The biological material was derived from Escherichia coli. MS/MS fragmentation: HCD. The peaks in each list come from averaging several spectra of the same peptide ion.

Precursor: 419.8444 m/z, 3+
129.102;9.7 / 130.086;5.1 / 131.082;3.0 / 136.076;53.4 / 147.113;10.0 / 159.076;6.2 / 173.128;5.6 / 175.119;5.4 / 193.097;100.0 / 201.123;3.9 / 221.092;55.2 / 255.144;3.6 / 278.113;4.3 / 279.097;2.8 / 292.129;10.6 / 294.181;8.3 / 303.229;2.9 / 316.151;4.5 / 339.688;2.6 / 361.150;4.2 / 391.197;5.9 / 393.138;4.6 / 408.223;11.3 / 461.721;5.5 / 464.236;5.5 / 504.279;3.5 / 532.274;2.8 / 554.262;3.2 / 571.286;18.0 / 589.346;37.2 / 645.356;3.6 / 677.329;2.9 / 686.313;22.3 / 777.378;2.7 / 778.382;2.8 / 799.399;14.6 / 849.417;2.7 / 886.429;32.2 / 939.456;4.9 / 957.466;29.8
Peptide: GYAS(ph)LDYNFK 85%; GY(ph)ASLDYNFK 10%
The fragments leave the site open.
Modified residues: phosphorylation on S4; Theoretical neutral mass: 1256.5115 Da; Share of listed intensity explained: 67%; Protein: Elongation factor 4 (lepA, P60785); Protein positions: 464-473; Organism: Escherichia coli; Order not fixed by the main ion series: G1-Y2
Assignments for the first candidate: 147.113 is y1, 294.181 is y2, 408.223 is y3, 571.286 is y4, 686.313 is y5, 799.399 is y6, 221.092 is b2, 292.129 is b3, 129.102 is y1-18, 130.086 is y1-17, 391.197 is y3-17, 554.262 is y4-17, 939.456 is y8-98, 361.150 is b4-98, 193.097 is a2, 278.113 is internal-YN, 279.097 is internal-DY, 393.138 is internal-DYN, 136.076 is immonium Y